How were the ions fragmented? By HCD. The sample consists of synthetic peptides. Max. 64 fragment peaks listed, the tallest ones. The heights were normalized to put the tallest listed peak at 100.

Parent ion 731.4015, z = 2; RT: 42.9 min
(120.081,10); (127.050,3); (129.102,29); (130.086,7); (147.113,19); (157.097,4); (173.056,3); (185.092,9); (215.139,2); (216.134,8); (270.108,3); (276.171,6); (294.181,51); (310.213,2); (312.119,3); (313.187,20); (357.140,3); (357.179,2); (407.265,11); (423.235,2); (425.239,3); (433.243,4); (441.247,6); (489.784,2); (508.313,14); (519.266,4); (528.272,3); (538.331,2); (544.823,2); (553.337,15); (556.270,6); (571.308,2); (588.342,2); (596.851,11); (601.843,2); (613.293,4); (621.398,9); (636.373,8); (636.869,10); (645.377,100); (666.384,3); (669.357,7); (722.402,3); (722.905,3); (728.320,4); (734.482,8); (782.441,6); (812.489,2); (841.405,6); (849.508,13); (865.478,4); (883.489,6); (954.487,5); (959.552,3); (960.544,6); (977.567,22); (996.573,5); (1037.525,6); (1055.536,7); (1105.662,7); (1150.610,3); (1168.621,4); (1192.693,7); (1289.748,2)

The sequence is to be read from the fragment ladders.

Neutral precursor mass: 1460.788 Da, from m/z 731.4015 at charge 2+.

y ions read from the C-terminal end; the starting point is water plus a proton (19.018):
y1 147.113: +128.095 = K
y2 294.181: +147.068 = F
y3 407.265: +113.084 = L/I
y4 508.313: +101.048 = T
y5 621.398: +113.085 = L/I
y6 734.482: +113.084 = L/I
y7 849.508: +115.026 = D
y8 977.567: +128.059 = Q
y9 1105.662: +128.095 = K
y10 1192.693: +87.031 = S
y11 1289.748: +97.055 = P
Whole peptide (MH+) minus the last y ion: 172.05 = tentatively D + G, order unknown

For the b series, read from the N-terminus and start from a proton (1.007):
b2 173.056: +172.049 = tentatively D + G, order unknown
b3 270.108: +97.052 = P
b4 357.140: +87.032 = S
b6 613.293: +256.153 = tentatively K + Q, order unknown
b7 728.320: +115.027 = D
b8 841.405: +113.085 = L/I
b9 954.487: +113.082 = L/I
b10 1055.536: +101.049 = T
b11 1168.621: +113.085 = L/I
What is left from the last b ion to MH+ less water: 275.16 = tentatively F + K, order unknown

Reading, N- to C-terminus: (172.049 Da)PSKQDLLTLFK (unresolved stretches are given as masses). Read L as L or I.

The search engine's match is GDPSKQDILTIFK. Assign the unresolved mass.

GD weighs 172.048, for the gap of 172.049.
Peptide mass: 1460.787 Da (calculated).

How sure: 0.99
Peak assignments:
m/z 120.081: imm. F
m/z 129.102: y1-H2O+
m/z 130.086: y1-NH3+
m/z 147.113: y1+
m/z 157.097: internal PS-CO
m/z 173.056: b2+
m/z 185.092: internal PS
m/z 215.139: internal LT
m/z 216.134: internal SK
m/z 270.108: b3+
m/z 276.171: y2-H2O+
m/z 294.181: y2+
m/z 313.187: internal PSK
m/z 357.140: b4+
m/z 357.179: internal QDI
m/z 407.265: y3+
m/z 441.247: internal PSKQ
m/z 508.313: y4+
m/z 519.266: b10-H2O++
m/z 528.272: b10++
m/z 544.823: y9-NH3++
m/z 553.337: y9++
m/z 556.270: internal PSKQD
m/z 588.342: y10-NH3++
m/z 596.851: y10++
m/z 613.293: b6+
m/z 621.398: y5+
m/z 636.373: y11-H2O++
m/z 636.869: y11-NH3++
m/z 645.377: y11++
m/z 669.357: internal PSKQDI
m/z 722.402: prec-H2O++
m/z 722.905: prec-H2O++ M+1
m/z 728.320: b7+
m/z 734.482: y6+
m/z 841.405: b8+
m/z 849.508: y7+
m/z 954.487: b9+
m/z 959.552: y8-H2O+
m/z 960.544: y8-NH3+
m/z 977.567: y8+
m/z 1037.525: b10-H2O+
m/z 1055.536: b10+
m/z 1105.662: y9+
m/z 1150.610: b11-H2O+
m/z 1168.621: b11+
m/z 1192.693: y10+
m/z 1289.748: y11+